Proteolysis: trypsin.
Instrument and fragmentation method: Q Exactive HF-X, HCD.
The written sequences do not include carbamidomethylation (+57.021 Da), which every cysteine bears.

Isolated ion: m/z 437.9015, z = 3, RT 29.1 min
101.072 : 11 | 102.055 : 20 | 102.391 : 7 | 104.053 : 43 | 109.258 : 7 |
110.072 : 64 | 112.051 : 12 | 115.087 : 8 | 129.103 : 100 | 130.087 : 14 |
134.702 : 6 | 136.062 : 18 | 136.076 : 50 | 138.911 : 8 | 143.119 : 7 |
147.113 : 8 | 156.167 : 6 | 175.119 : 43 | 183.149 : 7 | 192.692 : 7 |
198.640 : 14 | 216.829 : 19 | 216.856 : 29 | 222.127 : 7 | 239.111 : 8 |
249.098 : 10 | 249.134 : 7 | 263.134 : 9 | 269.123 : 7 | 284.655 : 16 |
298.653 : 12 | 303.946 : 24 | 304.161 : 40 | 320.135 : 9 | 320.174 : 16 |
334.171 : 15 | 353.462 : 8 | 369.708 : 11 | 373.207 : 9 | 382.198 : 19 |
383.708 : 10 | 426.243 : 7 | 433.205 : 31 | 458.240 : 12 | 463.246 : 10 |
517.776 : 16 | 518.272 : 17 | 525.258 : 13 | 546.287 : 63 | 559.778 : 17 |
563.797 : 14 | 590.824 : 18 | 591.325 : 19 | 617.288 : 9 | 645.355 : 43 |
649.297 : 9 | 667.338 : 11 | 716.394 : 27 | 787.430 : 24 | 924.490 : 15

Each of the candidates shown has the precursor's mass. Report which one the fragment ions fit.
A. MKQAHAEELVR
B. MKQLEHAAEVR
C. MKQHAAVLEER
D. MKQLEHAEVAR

Choose C, MKQHAAVLEER. Matched fragment ions of the b and y series: 8 for A, 3 for B, 15 for C and 3 for D.

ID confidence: secure
Annotation:
101.072 Imm-Q
102.055 Imm-E
104.053 Imm-M
110.072 Imm-H
175.119 y1
263.134 b4^2+
298.653 b5^2+
304.161 y2
334.171 b6^2+
383.708 b7^2+
433.205 y3
517.776 y9-H2O^2+
518.272 y9-NH3^2+
525.258 b4
546.287 y4
590.824 y10^2+
591.325 y10^2+ M+1
645.355 y5
667.338 b6
716.394 y6
787.430 y7
924.490 y8